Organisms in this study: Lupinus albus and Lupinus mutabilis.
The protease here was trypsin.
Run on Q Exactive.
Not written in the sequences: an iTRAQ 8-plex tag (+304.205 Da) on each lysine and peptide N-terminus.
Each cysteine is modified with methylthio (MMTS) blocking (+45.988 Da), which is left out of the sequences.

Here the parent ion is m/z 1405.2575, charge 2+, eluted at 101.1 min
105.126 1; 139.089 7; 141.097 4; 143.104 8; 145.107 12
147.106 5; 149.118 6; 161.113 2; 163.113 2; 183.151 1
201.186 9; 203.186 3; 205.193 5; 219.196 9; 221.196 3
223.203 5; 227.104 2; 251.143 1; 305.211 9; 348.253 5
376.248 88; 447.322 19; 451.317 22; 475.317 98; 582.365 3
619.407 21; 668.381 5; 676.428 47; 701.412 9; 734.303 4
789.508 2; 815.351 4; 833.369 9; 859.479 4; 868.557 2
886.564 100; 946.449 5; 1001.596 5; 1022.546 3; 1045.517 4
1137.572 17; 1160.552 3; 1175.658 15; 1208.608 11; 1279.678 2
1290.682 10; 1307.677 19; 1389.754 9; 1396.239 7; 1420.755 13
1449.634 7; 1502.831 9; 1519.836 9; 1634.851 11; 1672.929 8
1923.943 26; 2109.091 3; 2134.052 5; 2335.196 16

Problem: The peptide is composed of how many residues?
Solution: A total of 22 residues.

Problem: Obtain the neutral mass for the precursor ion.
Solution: In daltons, 2808.500, from (m/z − 1.00728) × 2.

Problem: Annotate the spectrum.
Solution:
y1 +K 451.32
y3 +PA 619.41
y4 +G 676.43
y5 +I 789.51
y6 +P 886.56
y7 +D 1001.60
y9 +SS 1175.66
y10 +D 1290.68
y11 +V 1389.75
y12 +I 1502.83
y14 +AV 1672.93
y18 2109.09
y20 +PE 2335.20
b1 +A 376.25
b2 +V 475.32
b4 +PE 701.41
b6 +GT 859.48
b7 +Y 1022.55
b8 +D 1137.57
b9 +A 1208.61
b10 +V 1307.68
b11 +I 1420.76
b12 +V 1519.84
b13 +D 1634.85
b16 +SSD 1923.94
a1 348.25
a2 447.32
a10 1279.68
precursor-H2O^2 1396.24
internal PE 227.10
cleaved tag 305.21

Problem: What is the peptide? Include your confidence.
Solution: AVPEGTYDAVIVDSSDPIGPAK [firm, 99%]

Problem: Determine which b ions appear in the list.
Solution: b1, b2, b4, b6, b7, b8, b9, b10, b11, b12, b13 and b16.